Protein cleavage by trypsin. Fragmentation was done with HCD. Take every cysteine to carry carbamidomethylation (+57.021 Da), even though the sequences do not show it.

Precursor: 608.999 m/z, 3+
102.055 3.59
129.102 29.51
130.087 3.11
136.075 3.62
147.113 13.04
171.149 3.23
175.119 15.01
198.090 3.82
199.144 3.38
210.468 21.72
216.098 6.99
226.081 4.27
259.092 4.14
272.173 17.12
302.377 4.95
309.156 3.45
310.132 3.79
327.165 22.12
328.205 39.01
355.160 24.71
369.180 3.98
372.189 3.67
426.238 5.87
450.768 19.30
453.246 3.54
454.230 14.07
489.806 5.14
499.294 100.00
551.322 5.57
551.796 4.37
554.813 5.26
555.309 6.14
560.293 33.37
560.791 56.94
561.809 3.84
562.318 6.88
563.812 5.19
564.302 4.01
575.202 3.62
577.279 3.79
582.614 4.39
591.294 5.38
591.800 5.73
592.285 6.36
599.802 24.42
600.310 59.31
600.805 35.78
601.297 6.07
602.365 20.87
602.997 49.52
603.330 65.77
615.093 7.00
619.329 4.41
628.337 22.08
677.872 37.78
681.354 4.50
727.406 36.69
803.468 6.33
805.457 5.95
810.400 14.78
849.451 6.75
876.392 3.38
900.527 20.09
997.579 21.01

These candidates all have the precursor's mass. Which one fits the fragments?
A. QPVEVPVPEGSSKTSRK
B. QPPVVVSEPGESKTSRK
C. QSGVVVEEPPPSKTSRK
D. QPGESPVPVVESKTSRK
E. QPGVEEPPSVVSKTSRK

Select C (QSGVVVEEPPPSKTSRK).

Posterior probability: 99%
Fragment annotation:
mz,ion
102.055,imm E
129.102,y1-H2O
130.087,y1-NH3
147.113,y1
171.149,VV-CO internal
198.090,b2-H2O
199.144,VV internal
216.098,b2
259.092,EE internal
355.160,b4-NH3
372.189,b4
450.768,y8 2+
453.246,b5-H2O
454.230,b5-NH3
499.294,y9 2+
554.813,y10-H2O 2+
555.309,y10-NH3 2+
563.812,y10 2+
602.365,y5-NH3
602.997,precursor-H2O 3+
603.330,precursor-NH3 3+
619.329,y11-H2O 2+
628.337,y11 2+
677.872,y12 2+
681.354,b7-H2O
727.406,y13 2+
803.468,y7
805.457,y15 2+
810.400,b8-H2O
900.527,y8
997.579,y9